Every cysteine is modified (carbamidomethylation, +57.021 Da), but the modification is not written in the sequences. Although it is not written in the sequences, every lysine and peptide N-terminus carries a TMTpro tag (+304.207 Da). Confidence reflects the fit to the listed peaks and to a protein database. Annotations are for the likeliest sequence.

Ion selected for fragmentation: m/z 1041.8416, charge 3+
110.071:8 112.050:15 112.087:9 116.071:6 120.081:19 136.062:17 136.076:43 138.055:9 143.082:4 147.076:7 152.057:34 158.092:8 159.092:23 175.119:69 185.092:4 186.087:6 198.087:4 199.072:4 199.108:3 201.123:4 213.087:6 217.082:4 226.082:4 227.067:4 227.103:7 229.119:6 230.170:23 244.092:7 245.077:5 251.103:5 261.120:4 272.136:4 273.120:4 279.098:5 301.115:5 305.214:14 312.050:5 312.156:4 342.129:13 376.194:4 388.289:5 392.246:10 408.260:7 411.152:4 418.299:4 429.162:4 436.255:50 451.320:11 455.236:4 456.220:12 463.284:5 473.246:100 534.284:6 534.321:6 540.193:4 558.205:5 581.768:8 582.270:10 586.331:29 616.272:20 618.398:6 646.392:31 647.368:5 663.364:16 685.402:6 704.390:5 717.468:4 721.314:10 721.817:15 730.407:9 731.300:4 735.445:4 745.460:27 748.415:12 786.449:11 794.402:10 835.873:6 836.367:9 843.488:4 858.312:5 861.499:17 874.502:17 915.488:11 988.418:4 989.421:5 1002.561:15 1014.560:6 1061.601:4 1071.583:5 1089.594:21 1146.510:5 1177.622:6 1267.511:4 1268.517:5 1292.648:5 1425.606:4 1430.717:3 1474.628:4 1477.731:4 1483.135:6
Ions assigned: 175.12: y1 +R, 376.19: y3 +SN, 473.25: y4 +P, 586.33: y5 +I, 685.40: y6 +V, 786.45: y7 +T, 915.49: y8 +E, 1014.56: y9 +V, 1177.62: y10 +Y, 1292.65: y11 +D, 1477.73: y13 +GQ, 436.26: b1 +M, 646.39: b3 +PL, 745.46: b4 +V, 874.50: b5 +E, 1002.56: b6 +Q, 1089.59: b7 +S, 1430.72: b10 +PED, 158.09: y1-NH3, 272.14: y2-NH3, 455.24: y4-H2O, 456.22: y4-NH3, 1071.58: b7-H2O, 408.26: a1, 618.40: a3, 717.47: a4, 1061.60: a7, 185.09: int(SP), 186.09: int(GQ), 199.07: int(SE-H2O), 199.11: int(PE-CO), 201.12: int(TV), 217.08: int(SE), 227.07: int(ED-H2O), 227.10: int(PE), 229.12: int(VE), 244.09: int(QD), 245.08: int(ED), 251.10: int(DY-CO), 279.10: int(DY), 301.12: int(GQD), 342.13: int(PED), 429.16: int(SPED), 558.21: int(PEDSE), 112.09: imm R-NH3, 136.08: imm Y, 305.21: intact tag
Rank 1: MPLVEQSPEDSEGQDYVETVIPSNR
Estimated probability: 0.99
Modified residues: only the fixed ones | Backbone bonds with an ion: 18 of 24 | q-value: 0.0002 | Organism: Homo sapiens | Measured neutral mass: 3122.503 Da | Residues the ladder does not order: P2-L3, P8-D10, S11-E12, G13-Q14, S23-N24

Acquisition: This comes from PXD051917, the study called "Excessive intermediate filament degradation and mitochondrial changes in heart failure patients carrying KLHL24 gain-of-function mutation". The sample originates from Homo sapiens. The digesting enzyme was trypsin. The measurements used Orbitrap Exploris 480 as the mass spectrometer and HCD for fragmentation.